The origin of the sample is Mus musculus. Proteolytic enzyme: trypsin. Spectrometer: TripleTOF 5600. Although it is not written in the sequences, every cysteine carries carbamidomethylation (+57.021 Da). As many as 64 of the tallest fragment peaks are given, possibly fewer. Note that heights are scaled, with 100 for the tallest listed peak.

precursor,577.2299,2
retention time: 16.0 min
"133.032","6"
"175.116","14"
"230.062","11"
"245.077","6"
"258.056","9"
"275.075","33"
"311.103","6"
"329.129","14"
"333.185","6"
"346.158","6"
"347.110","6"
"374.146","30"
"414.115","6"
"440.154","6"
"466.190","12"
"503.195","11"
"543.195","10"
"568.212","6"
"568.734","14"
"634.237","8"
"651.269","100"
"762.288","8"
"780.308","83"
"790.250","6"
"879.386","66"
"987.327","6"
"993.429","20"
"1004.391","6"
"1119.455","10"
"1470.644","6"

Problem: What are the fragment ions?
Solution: y1 +R at 175.116, y3 +CM at 466.190, y5 +GQ at 651.269, y6 +E at 780.308, y7 +V at 879.386, y8 +N at 993.429, b3 +CNV at 374.146, b4 +E at 503.195, y5-NH3 at 634.237, y6-H2O at 762.288, b2-NH3 at 258.056, b5-NH3 at 543.195, a3 at 346.158

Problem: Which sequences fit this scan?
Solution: CNVEGQCMR
Probability: 0.99

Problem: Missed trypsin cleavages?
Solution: No missed sites.

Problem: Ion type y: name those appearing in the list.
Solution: y1, y3, y5, y6, y7 and y8.

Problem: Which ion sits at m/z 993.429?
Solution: The signal at m/z 993.429 corresponds to y8, namely the last 8 residues (NVEGQCMR), charge 1+.